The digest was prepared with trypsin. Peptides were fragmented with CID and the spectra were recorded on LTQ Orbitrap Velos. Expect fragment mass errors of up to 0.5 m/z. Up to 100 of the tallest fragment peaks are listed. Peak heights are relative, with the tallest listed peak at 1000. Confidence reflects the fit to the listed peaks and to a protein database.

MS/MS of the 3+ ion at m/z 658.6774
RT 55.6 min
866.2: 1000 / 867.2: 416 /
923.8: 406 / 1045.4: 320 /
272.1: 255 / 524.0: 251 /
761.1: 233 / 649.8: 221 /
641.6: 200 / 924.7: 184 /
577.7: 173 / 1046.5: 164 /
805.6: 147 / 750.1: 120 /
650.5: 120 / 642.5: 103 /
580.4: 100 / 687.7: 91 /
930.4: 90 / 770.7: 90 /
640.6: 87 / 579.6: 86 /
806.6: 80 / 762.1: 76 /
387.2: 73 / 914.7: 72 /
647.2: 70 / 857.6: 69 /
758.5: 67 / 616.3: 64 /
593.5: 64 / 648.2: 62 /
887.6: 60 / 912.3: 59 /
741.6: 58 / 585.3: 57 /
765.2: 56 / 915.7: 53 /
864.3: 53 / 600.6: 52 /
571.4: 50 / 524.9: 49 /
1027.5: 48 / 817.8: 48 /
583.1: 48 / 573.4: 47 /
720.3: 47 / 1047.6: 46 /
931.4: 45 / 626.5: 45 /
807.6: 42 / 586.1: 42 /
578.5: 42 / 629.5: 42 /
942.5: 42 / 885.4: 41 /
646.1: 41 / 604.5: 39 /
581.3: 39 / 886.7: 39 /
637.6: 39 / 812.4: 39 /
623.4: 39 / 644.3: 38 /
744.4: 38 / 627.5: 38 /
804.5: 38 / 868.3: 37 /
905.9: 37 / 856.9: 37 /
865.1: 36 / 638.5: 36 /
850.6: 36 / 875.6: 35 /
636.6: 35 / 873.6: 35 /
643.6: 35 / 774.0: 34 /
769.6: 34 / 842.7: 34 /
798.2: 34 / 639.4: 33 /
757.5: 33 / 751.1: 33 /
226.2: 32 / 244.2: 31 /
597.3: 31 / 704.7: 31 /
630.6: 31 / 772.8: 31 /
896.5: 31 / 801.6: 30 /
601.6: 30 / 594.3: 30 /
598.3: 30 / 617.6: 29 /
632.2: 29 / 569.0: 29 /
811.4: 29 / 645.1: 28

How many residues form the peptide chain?
Number of residues: 17.

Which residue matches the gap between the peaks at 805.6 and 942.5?
The peaks are 136.9 apart, matching histidine (H) with residue mass 137.1.

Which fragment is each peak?
- 805.6: y7
- 942.5: y8
- 687.7: y12++
- 761.1: y13++
- 866.2: y15++
- 577.7: y15+++
- 923.8: y16++
- 244.2: b2
- 757.5: b7
- 649.8: y11-H2O++
- 806.6: y7 13C

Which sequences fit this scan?
KDPIFGVQFHPESIMTK
Confidence in the match: almost certain

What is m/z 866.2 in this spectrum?
m/z 866.2 is assigned as y15++, that is, the last 15 residues (PIFGVQFHPESIMTK), charge 2+.

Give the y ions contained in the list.
y7, y8, y12, y13, y15 and y16.

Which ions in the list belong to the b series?
b2 and b7.

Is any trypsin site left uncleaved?
The number of missed sites is 1: after K1.